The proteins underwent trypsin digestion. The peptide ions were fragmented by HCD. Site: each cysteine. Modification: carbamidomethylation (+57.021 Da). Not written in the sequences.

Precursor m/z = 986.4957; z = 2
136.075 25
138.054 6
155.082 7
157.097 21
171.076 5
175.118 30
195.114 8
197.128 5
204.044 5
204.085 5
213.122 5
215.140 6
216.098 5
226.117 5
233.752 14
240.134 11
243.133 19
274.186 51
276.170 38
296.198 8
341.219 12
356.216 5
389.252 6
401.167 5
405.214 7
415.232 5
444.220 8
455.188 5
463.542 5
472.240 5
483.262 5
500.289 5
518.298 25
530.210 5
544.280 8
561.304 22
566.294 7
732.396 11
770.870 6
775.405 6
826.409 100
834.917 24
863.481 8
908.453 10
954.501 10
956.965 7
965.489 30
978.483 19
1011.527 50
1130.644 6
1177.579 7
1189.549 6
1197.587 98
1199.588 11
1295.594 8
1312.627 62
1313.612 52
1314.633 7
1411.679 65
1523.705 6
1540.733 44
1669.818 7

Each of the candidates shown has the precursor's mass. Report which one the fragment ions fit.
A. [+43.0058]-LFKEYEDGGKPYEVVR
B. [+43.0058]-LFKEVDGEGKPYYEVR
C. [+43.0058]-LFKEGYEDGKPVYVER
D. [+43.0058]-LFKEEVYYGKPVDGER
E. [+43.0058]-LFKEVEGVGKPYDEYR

[+43.0058]-LFKEVDGEGKPYYEVR, labeled B.

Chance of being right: 99%
Assigned peaks: 136.075 immonium Y, 157.097 b1, 175.118 y1, 274.186 y2, 276.170 a2, 401.167 EVDG internal, 405.214 FKE internal, 415.232 b3-NH3, 472.240 KEVD internal, 544.280 b4-NH3, 561.304 b4, 566.294 y4, 770.870 y13(2+), 775.405 b6, 826.409 y6, 834.917 y14(2+), 908.453 y15(2+), 954.501 y7, 1011.527 y8, 1197.587 y10, 1295.594 y11-NH3, 1312.627 y11, 1411.679 y12, 1523.705 y13-NH3, 1540.733 y13